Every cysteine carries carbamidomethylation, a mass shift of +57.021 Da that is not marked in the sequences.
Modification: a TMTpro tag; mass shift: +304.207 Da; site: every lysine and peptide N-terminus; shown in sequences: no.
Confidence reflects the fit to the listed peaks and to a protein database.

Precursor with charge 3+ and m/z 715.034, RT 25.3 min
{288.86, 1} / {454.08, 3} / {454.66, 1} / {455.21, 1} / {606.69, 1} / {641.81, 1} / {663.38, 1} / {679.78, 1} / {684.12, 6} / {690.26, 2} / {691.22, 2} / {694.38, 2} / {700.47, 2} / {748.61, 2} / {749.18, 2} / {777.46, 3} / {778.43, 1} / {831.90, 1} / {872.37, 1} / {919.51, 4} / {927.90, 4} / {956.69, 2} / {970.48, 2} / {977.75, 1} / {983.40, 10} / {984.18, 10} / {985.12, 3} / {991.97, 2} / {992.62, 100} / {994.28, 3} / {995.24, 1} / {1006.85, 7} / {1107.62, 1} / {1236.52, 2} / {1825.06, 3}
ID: GGQTESNEEGKENR
ID confidence: strong
Other possibilities: none found
PTMs: only the fixed ones
Elemental formula: C74[13C]14H145N23[15N]4O34
Theoretical neutral mass: 2142.0798 Da
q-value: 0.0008
Neutral mass: 2142.080 Da
Cleavage: one end was not made by the enzyme
Residues the ladder does not order: G1-T4, S6-E9, G10-E12, N13-R14
Peak assignments:
ion	m/z
y5²⁺	454.08
y9²⁺	684.12
y10²⁺	748.61
b5	777.46
b5 13C	778.43
b12²⁺	927.90
b9	1236.52

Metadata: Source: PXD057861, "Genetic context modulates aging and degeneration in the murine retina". Sample species: Mus musculus. Proteomics part of a multi-omics study of retinal aging across nine genetically diverse mouse strains (C57BL/6J, 129S1/SvImJ, NZO/HlLtJ, WSB/EiJ, CAST/EiJ, PWK/PhJ, NOD/ShiLtJ, A/J, BALB/cJ) at 4, 12 and 18+ months in both sexes. Retinal samples were randomized into TMTpro 16-plex multiplexes with a pooled carrier channel, so each run mixes strains and ages. Sample conditions: material: retina; mixed conditions: nine mouse strains at 4, 12 and 18 months, both sexes, plus pooled carrier channel. Digestion: trypsin. MS/MS on Orbitrap Eclipse, fragmentation by CID. Fragment masses are of low resolution, good to about 0.5 m/z.